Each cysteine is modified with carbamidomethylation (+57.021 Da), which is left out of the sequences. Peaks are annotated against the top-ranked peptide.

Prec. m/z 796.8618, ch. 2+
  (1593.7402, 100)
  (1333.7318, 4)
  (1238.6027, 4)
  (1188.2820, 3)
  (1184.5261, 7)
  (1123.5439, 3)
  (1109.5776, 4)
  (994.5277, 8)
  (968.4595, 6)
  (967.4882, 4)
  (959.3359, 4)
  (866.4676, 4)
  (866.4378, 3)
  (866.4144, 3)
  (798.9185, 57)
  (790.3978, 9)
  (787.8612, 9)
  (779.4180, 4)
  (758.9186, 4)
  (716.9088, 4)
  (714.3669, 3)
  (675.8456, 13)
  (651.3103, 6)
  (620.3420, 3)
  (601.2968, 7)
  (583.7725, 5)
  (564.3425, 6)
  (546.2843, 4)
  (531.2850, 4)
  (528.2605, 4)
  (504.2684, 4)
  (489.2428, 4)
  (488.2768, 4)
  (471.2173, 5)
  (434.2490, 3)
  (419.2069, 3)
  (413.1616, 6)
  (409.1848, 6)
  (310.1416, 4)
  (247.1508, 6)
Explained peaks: [(1184.5261, "y11"), (409.1848, "b4"), (583.7725, "y11-H2O^2"), (787.8612, "parent-H2O^2")]
Top hit: HGDVFASASGDCTLR (60%) or none of these (40%)

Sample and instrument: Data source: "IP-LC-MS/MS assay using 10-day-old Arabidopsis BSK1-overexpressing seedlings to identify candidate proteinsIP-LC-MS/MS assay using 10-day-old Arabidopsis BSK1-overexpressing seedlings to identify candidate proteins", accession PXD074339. This one is from Arabidopsis thaliana. Recorded for this sample: material: seedlings; time: 10 days; extract: anti-GFP immunoprecipitation. The peptides result from digestion with trypsin. Setup: timsTOF Pro, CID.